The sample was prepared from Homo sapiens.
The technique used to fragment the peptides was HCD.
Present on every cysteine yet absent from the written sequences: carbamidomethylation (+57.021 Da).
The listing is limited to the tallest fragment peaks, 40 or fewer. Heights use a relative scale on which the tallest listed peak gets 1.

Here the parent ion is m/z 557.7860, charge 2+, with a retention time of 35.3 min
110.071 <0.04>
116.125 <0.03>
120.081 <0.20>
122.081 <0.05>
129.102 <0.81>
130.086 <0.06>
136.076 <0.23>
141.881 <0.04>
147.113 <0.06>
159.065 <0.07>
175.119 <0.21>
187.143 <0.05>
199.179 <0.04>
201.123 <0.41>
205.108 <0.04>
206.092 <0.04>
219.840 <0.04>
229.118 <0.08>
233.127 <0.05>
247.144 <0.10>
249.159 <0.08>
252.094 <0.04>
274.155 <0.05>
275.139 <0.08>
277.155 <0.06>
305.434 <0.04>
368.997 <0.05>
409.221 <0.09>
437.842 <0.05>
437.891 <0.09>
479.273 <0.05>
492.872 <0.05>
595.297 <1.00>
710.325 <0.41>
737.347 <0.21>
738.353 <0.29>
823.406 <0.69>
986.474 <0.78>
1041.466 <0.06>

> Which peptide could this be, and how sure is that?
KYLDWAYR [99%]

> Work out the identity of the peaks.
136.08 = immonium Y, 175.12 = y1, 201.12 = int(LD-CO), 229.12 = int(LD), 249.16 = int(YL-CO), 274.16 = b2-H2O, 275.14 = b2-NH3, 277.16 = int(YL), 409.22 = y3, 595.30 = y4, 710.33 = y5, 823.41 = y6, 986.47 = y7